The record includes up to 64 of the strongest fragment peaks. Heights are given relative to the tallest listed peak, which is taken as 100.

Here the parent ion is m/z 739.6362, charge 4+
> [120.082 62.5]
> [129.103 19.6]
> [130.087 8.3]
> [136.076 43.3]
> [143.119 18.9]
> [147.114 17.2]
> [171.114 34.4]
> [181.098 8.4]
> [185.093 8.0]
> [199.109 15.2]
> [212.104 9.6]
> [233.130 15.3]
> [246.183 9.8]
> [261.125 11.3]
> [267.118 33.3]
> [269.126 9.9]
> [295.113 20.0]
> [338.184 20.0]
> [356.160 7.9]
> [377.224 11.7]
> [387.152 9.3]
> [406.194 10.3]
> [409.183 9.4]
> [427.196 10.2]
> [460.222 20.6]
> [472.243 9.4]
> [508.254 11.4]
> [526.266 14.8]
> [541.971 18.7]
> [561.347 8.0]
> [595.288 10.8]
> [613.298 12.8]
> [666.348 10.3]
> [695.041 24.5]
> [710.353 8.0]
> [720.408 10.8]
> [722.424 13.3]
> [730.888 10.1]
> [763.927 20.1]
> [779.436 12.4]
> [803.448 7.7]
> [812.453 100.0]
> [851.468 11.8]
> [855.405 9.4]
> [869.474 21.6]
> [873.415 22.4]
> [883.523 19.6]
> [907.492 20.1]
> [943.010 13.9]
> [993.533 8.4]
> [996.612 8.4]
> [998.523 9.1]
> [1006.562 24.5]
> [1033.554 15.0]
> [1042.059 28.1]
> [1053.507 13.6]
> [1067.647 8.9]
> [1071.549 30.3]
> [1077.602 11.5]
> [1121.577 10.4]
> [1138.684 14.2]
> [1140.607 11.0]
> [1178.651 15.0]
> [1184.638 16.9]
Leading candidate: GGPGSAVSPYPTFNPSSDVAALHKAIMVKG
Est. probability: 99%
Monoisotopic mass: 2954.4960 Da; Explained intensity: 66%; Protein: Annexin A1 (ANXA1, P04083); Protein positions: 30-59; Order taken from the database: G1-P3, S17-V19, H23-G30
Annotated peaks: y8 (883.52), y9 (996.61), y10 (1067.65), y11 (1138.68), y14²⁺ (720.41), y15²⁺ (763.93), y16²⁺ (812.45), y16³⁺ (541.97), y17²⁺ (869.47), y18²⁺ (943.01), y19²⁺ (993.53), y20²⁺ (1042.06), y20³⁺ (695.04), b3 (212.10), b4 (269.13), b5 (356.16), b6 (427.20), b7 (526.27), b8 (613.30), b9 (710.35), b10 (873.42), y16-H2O²⁺ (803.45), y20-NH3²⁺ (1033.55), b6-H2O (409.18), b7-H2O (508.25), b8-H2O (595.29), b10-H2O (855.41), b12-H2O (1053.51), internal AV-CO (143.12), internal AV (171.11), internal PT-H2O (181.10), internal SP (185.09), internal PT (199.11), internal PY-CO (233.13), internal PY (261.13), internal PSSD (387.15), internal PTFN (460.22), imm F (120.08), imm Y (136.08)

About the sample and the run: Sample organism: Homo sapiens. Conditions of this sample: material: saliva; clinical group: healthy. Dissociation method: HCD.